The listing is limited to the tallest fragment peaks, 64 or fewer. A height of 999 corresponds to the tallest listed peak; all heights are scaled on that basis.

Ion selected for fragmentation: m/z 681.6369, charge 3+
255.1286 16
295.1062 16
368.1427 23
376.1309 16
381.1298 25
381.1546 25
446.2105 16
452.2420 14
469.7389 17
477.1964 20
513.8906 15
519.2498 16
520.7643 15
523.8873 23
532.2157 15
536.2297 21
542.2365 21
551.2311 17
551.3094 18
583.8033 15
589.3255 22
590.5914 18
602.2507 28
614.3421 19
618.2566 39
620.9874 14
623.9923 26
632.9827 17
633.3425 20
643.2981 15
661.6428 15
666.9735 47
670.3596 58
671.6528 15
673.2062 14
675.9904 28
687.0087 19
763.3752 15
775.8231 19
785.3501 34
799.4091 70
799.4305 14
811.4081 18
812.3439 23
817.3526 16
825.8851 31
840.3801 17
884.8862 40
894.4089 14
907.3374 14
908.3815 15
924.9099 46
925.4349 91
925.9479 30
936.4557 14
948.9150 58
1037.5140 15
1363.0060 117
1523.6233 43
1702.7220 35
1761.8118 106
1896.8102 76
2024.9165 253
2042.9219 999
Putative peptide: [Carbamidomethyl]-HSSYSC[Carbamidomethyl]QVTHEGHTVEK, 0.50; alternatively H[Carbamidomethyl]SSYSC[Carbamidomethyl]QVTHEGHTVEK, 0.40
Localization is not certain.
Observed mass: 2041.889 Da
Assigned peaks for the leading candidate: 670.3596 y6, 799.4091 y7, 936.4557 y8, 1037.5140 y9, 519.2498 y9++, 1761.8118 y15, 924.9099 y16++, 532.2157 b4, 907.3374 b7, 1896.8102 b16, 948.9150 b16++, 381.1298 b6-H2O++, 775.8231 b13-NH3++, 2042.9219 p

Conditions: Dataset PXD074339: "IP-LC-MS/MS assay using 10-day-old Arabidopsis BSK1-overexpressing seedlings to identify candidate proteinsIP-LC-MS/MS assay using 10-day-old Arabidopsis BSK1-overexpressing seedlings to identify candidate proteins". Taxon: Arabidopsis thaliana. The sample: material: seedlings; time: 10 days; extract: anti-GFP immunoprecipitation. Proteins were proteolysed with trypsin. Instrument = timsTOF Pro; fragmentation = CID.